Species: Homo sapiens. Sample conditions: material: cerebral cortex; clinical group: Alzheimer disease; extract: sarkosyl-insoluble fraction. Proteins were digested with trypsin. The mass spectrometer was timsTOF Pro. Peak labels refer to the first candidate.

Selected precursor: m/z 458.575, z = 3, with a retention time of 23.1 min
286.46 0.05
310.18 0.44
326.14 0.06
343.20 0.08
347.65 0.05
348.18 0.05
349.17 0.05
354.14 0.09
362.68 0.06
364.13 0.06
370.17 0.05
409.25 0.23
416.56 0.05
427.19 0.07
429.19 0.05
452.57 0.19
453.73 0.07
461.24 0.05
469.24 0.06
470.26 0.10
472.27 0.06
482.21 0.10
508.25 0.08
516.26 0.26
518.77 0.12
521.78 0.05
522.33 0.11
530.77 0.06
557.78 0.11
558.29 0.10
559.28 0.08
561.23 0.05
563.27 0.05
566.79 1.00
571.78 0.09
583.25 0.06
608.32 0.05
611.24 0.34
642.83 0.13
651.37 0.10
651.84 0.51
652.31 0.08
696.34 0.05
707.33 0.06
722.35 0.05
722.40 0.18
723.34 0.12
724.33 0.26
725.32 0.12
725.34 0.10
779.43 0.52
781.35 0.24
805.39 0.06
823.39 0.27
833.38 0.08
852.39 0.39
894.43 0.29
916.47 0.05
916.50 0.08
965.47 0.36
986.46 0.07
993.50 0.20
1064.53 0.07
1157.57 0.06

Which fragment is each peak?
y2 (310.18), b3 (343.20), internal TDH (354.14), y3 (409.25), prec-H2O+++ (452.57), y9++ (516.26), y4 (522.33), y10-H2O++ (557.78), y10++ (566.79), y11-H2O++ (642.83), y5 (651.37), y11++ (651.84), b6 (652.31), y6 (722.40), b7 (723.34), y7 (779.43), b8 (852.39), y8 (916.50), b9 (965.47), b10 (1064.53)

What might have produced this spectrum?
1. AK[Acetyl]TDHGAEIVYK	90%

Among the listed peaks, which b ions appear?
b3, b6, b7, b8, b9 and b10.

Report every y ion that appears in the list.
y2, y3, y4, y5, y6, y7, y8, y9, y10 and y11.

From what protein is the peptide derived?
Microtubule-associated protein tau (MAPT, P10636), residues 701 to 712.

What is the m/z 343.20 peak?
For m/z 343.20, the assignment is b3: the first 3 residues (AKT), charge 1+.